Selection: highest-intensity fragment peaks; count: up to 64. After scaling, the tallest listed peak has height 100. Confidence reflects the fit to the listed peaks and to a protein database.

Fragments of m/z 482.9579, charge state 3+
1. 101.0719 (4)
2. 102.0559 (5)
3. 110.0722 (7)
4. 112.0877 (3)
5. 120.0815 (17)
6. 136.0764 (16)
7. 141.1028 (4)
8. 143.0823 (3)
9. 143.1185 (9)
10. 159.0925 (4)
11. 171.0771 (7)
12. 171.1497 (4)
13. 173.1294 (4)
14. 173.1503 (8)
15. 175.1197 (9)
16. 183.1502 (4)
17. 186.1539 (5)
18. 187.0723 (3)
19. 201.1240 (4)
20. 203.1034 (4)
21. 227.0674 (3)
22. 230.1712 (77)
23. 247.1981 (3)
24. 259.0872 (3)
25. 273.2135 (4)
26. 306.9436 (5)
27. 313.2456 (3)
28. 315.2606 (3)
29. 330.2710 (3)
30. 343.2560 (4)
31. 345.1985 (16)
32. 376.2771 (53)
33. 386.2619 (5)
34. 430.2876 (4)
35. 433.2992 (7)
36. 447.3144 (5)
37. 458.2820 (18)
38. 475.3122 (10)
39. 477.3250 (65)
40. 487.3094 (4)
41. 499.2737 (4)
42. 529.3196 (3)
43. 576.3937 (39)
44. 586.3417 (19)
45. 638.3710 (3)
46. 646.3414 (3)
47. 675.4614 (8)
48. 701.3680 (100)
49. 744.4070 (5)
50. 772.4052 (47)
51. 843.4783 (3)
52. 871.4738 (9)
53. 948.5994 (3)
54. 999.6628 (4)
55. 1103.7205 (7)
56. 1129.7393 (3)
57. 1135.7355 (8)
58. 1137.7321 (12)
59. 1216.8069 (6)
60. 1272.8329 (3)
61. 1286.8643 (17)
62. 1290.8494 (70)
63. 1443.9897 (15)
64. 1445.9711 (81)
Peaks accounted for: 376.2771: y1+ +K[+229.1629], 477.3250: y2+ +T, 576.3937: y3+ +V, 675.4614: y4+ +V, 345.1985: b1+ +[+229.1629]-D, 458.2820: b2+ +L, 586.3417: b3+ +Q, 701.3680: b4+ +D, 772.4052: b5+ +A, 871.4738: b6+ +V, 430.2876: a2+, 744.4070: a5+, 843.4783: a6+, 173.1294: VT-CO internal, 187.0723: DA internal, 201.1240: VT internal, 101.0719: imm Q, 230.1712: cleaved tag
Best match: [+229.1629]-DLQDAVVTK[+229.1629]
Assignment confidence: firm
Molecular formula: C58[13C]8H113N13[15N]2O20; Calculated monoisotopic mass: 1445.8495 Da; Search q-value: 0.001; Observed mass: 1445.852 Da; Order not fixed by the main ion series: none

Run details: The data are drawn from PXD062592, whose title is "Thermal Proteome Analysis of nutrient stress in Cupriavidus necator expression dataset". In terms of species, the sample is from Cupriavidus necator H16. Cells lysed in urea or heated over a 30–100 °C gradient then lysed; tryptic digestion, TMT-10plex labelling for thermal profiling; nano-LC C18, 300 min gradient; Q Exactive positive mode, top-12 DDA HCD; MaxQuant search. Experimental condition: strain: H16; material: cells. Peptides were generated by digestion with trypsin. Acquisition instrument: Q Exactive. Fragment m/z values are singly charged equivalents where a charge could be assigned, and as recorded otherwise.